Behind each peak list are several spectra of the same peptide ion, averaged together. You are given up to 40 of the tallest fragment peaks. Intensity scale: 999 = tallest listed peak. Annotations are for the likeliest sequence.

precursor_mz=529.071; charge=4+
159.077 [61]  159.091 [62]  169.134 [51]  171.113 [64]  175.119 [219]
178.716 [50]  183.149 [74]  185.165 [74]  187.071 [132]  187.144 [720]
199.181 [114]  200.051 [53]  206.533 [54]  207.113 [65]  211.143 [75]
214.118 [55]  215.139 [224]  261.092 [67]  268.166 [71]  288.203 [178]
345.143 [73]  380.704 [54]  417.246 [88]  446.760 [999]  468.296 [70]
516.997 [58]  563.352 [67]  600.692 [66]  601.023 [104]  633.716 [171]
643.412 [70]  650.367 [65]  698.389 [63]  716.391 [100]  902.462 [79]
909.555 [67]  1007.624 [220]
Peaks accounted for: 175.119 [y1] | 183.149 [int PI-CO] | 187.144 [a2] | 211.143 [int PI] | 215.139 [b2] | 446.760 [y8^2+] | 468.296 [y4] | 600.692 [y16^3+] | 601.023 [y16^3+ isotope] | 633.716 [y17^3+]
Suggested sequence: TIVPIRVTIIDPNGRPPVR (highly likely, 90%)
Mods: none | Elemental formula: C95H165N29O25 | Calculated monoisotopic mass: 2112.2531 Da | Intensity explained: 56% | Backbone bonds with an ion: 5 of 18

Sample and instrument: The specimen is from Escherichia coli. These are HCD spectra.